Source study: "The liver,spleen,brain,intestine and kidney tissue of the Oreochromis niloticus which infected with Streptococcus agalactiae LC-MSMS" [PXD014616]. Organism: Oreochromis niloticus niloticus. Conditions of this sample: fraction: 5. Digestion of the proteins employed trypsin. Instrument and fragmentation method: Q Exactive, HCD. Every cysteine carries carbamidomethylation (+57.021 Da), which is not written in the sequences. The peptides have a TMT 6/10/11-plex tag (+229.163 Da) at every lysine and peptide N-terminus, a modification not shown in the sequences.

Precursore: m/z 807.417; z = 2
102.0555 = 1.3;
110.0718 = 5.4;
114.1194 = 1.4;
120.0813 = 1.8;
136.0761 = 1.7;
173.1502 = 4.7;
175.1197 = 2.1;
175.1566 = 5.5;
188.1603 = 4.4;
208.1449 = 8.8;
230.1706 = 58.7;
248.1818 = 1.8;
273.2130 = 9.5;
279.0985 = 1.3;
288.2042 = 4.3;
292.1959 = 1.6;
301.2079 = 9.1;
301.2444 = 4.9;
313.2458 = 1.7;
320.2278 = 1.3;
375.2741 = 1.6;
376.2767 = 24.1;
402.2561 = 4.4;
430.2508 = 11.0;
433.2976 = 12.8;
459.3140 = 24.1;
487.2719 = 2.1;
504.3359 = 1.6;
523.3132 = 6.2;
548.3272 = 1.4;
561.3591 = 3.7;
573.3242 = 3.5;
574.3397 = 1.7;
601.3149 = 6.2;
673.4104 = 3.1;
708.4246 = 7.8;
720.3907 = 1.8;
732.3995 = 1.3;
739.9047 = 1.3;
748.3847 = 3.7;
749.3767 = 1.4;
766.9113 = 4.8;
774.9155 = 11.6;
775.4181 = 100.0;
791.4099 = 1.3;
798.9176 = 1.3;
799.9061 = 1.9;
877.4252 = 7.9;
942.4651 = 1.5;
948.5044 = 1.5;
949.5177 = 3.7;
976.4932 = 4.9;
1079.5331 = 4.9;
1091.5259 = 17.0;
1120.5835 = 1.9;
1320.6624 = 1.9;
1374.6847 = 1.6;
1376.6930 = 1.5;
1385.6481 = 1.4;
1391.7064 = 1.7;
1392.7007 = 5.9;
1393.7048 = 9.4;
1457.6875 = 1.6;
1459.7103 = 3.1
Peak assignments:
| m/z | ion |
|---|---|
| 376.28 | y1 +K |
| 523.31 | y2 +M(ox) |
| 301.21 | b1 +A |
| 430.25 | b2 +E |
| 487.27 | b3 +G |
| 601.31 | b4 +N |
| 748.38 | b5 +F |
| 877.43 | b6 +E |
| 976.49 | b7 +V |
| 1091.53 | b8 +D |
| 459.31 | y2-CH4SO |
| 574.34 | y3-CH4SO |
| 673.41 | y4-CH4SO |
| 949.52 | y6-CH4SO |
| 1120.58 | y8-CH4SO |
| 273.21 | a1 |
| 402.26 | a2 |
| 573.32 | a4 |
| 720.39 | a5 |
| 948.50 | a7 |
| 775.42 | p-CH4SO++ |
| 102.06 | imm. E |
| 120.08 | imm. F |
| 230.17 | intact tag |
Proposed sequence: AEGNFEVDM(ox)K [secure]
Mods: oxidation on M9
Calculated mass: 1612.8173 Da
Intensity explained: 69%
Bonds covered: 9 of 9